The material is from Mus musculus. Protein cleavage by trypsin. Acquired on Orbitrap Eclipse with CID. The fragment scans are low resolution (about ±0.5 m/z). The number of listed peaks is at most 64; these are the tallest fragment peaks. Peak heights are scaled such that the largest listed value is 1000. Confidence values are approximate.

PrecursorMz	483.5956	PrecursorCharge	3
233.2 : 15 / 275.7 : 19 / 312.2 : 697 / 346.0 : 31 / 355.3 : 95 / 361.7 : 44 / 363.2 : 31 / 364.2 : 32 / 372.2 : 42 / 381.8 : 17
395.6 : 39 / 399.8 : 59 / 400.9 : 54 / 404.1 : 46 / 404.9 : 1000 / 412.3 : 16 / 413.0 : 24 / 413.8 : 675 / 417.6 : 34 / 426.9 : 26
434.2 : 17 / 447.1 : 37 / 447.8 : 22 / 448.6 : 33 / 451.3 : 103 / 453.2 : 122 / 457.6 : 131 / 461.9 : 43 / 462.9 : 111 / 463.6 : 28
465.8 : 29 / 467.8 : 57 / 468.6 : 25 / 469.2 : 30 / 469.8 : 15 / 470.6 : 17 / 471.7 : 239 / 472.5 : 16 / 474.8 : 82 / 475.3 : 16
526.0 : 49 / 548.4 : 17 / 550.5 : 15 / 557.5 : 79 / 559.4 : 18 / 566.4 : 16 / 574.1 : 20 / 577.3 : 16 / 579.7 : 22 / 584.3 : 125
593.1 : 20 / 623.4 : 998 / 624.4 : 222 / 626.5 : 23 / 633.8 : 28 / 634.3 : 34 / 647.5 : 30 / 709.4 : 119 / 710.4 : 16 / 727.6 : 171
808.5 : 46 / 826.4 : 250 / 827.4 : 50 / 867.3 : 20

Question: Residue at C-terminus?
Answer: The residue is arginine (R).

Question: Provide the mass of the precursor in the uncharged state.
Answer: 1447.765 Da. Working: subtract the proton mass 1.00728 from the m/z, then multiply by 3.

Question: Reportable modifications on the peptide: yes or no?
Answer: Yes, this peptide has a TMTpro tag on the N-terminus.

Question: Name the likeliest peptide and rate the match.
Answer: (tmtpro)-YGTTVPYTSR (99%)

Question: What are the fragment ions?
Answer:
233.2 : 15 ? / 275.7 : 19 ? / 312.2 : 697 y5²⁺ / 346.0 : 31 ? / 355.3 : 95 ? / 361.7 : 44 y6²⁺ / 363.2 : 31 y3 / 364.2 : 32 ? / 372.2 : 42 ? / 381.8 : 17 ?
395.6 : 39 ? / 399.8 : 59 ? / 400.9 : 54 ? / 404.1 : 46 ? / 404.9 : 1000 b5-H2O²⁺ / 412.3 : 16 ? / 413.0 : 24 ? / 413.8 : 675 b5²⁺ / 417.6 : 34 ? / 426.9 : 26 ?
434.2 : 17 ? / 447.1 : 37 ? / 447.8 : 22 ? / 448.6 : 33 ? / 451.3 : 103 ? / 453.2 : 122 b6-H2O²⁺ / 457.6 : 131 ? / 461.9 : 43 ? / 462.9 : 111 y8²⁺ / 463.6 : 28 ?
465.8 : 29 ? / 467.8 : 57 ? / 468.6 : 25 ? / 469.2 : 30 ? / 469.8 : 15 ? / 470.6 : 17 ? / 471.7 : 239 ? / 472.5 : 16 ? / 474.8 : 82 ? / 475.3 : 16 ?
526.0 : 49 ? / 548.4 : 17 ? / 550.5 : 15 ? / 557.5 : 79 ? / 559.4 : 18 ? / 566.4 : 16 ? / 574.1 : 20 ? / 577.3 : 16 ? / 579.7 : 22 ? / 584.3 : 125 ?
593.1 : 20 ? / 623.4 : 998 y5 / 624.4 : 222 y5 isotope / 626.5 : 23 b3 / 633.8 : 28 ? / 634.3 : 34 ? / 647.5 : 30 ? / 709.4 : 119 b4-H2O / 710.4 : 16 b4-H2O isotope / 727.6 : 171 b4
808.5 : 46 b5-H2O / 826.4 : 250 b5 / 827.4 : 50 b5 isotope / 867.3 : 20 ?

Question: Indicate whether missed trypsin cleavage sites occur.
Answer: The peptide contains none.